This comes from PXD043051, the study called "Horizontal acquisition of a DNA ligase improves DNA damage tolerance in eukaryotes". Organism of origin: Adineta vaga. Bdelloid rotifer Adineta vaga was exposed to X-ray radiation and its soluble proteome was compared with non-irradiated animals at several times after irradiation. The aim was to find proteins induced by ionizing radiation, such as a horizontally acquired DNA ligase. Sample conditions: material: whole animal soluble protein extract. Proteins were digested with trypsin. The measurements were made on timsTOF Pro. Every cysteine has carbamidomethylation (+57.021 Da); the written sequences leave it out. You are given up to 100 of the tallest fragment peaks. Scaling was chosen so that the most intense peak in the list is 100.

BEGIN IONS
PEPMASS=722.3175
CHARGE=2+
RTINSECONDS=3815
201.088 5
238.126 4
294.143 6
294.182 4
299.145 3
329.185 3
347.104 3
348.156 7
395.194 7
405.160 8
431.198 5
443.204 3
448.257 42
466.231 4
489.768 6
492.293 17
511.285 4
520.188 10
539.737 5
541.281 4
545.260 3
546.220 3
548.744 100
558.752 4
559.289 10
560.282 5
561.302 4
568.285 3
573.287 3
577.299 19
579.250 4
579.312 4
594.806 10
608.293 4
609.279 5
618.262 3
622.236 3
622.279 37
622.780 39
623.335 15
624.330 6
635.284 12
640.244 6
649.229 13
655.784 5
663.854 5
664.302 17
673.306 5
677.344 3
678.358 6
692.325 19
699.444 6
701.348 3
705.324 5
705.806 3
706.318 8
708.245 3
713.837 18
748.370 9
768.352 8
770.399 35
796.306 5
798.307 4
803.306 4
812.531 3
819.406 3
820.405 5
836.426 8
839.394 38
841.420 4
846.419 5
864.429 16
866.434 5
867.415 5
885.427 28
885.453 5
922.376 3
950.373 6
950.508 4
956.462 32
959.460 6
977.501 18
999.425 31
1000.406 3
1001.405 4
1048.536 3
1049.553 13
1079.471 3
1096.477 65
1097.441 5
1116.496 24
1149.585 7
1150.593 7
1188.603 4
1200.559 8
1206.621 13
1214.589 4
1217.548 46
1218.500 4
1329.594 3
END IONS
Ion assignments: 201.088 b2 | 294.182 y2 | 348.156 b3 | 405.160 FPC internal | 448.257 y4 | 520.188 PCFD internal | 539.737 y9-H2O++ | 548.744 y9++ | 559.289 y5-H2O | 577.299 y5 | 622.279 y10++ | 622.780 y10++ isotope | 649.229 PCFDE internal | 692.325 y6 | 839.394 y7 | 999.425 y8 | 1096.477 y9
Plausible peptides:
1. EAFPCFDEPGFK (prob. 99%)
PTMs: only the fixed ones; Matched intensity: 42%; Precursor neutral mass: 1442.620 Da; Order not fixed by the main ion series: E1-A2, P9-G10, F11-K12